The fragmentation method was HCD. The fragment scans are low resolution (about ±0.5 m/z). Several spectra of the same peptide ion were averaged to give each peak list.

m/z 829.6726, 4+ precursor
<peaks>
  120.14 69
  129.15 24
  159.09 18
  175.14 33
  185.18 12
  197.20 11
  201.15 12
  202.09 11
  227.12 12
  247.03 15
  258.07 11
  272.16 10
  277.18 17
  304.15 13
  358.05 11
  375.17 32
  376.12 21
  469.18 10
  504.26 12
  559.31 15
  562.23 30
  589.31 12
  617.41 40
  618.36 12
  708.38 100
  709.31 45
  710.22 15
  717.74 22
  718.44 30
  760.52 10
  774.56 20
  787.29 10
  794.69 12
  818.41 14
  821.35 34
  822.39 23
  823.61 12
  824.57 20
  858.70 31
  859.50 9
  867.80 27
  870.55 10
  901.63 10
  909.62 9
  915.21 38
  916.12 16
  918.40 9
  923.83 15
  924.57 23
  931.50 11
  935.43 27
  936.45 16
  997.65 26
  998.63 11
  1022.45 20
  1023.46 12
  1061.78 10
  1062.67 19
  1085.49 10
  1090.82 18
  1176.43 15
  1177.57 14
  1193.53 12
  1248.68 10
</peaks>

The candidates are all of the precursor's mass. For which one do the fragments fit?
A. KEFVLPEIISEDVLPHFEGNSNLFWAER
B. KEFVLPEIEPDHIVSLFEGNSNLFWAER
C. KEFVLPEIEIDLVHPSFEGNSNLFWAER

Best fit: B
Matched b and y ions by option: 21 for A, 25 for B and 22 for C.

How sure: 0.99
Peak identities: 175.14 [y1+ +R] | 304.15 [y2+ +E] | 375.17 [y3+ +A] | 708.38 [y5+ +FW] | 821.35 [y6+ +L] | 935.43 [y7+ +N] | 1022.45 [y8+ +S] | 1193.53 [y10+ +GN] | 258.07 [b2+ +KE] | 504.26 [b4+ +FV] | 617.41 [b5+ +L] | 1085.49 [b9+] | 774.56 [b13++] | 923.83 [b16++ +VSL] | 997.65 [b17++ +F] | 1090.82 [b19++ +EG] | 794.69 [b21+++ +NS] | 918.40 [y7-NH3+] | 858.70 [b15-H2O++] | 915.21 [b16-H2O++] | 589.31 [a5+] | 120.14 [immonium F] | 159.09 [immonium W] | 618.36 [b5+ 13C] | 709.31 [y5+ 13C] | 822.39 [y6+ 13C] | 936.45 [y7+ 13C] | 1023.46 [y8+ 13C]